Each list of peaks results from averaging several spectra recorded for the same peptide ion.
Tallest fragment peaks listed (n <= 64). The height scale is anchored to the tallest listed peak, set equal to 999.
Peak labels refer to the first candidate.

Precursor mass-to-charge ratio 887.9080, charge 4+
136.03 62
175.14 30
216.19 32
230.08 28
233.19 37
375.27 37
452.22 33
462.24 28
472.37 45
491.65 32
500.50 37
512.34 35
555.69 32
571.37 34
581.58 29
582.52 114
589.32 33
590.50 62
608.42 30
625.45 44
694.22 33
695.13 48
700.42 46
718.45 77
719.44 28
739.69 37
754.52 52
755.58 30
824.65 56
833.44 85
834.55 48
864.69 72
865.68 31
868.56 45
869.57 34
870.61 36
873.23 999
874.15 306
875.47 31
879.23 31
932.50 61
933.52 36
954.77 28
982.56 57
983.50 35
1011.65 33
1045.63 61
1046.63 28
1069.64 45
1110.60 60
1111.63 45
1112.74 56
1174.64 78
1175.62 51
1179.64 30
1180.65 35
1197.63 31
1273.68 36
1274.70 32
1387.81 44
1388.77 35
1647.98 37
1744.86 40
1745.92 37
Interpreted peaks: 175.14 -> y1, 233.19 -> a2, 375.27 -> b3, 512.34 -> b4, 571.37 -> y4-H2O, 582.52 -> y14 3+, 589.32 -> y4, 608.42 -> b5-NH3, 625.45 -> b5, 700.42 -> y5-H2O, 718.45 -> y5, 719.44 -> y5 M+1, 754.52 -> b6, 755.58 -> b6 M+1, 824.65 -> y13 2+, 833.44 -> y6, 834.55 -> y6 M+1, 868.56 -> b7, 873.23 -> y14 2+, 932.50 -> y7, 933.52 -> y7 M+1, 954.77 -> y15 2+, 982.56 -> b8, 983.50 -> b8 M+1, 1011.65 -> y17 2+, 1045.63 -> y8, 1046.63 -> y8 M+1, 1110.60 -> b9, 1111.63 -> b9 M+1, 1112.74 -> y19 2+, 1174.64 -> y9, 1175.62 -> y9 M+1, 1180.65 -> b10-NH3, 1197.63 -> b10, 1273.68 -> y10, 1274.70 -> y10 M+1, 1387.81 -> y11, 1388.77 -> y11 M+1, 1647.98 -> y13, 1744.86 -> y14, 1745.92 -> y14 M+1
Proposed peptides:
  LFNHLENNQSQSN(+0.98)GGYPPYNVELVDENHYR 75%
  LFNHLENNQSQSNGGYPPYN(+0.98)VELVDENHYR 15%
  LFNHLENNQSQ(+0.98)SNGGYPPYNVELVDENHYR 5%

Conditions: The sample was sourced from Zea mays. Precursors were fragmented using HCD. Fragment m/z values are accurate only to about 0.5.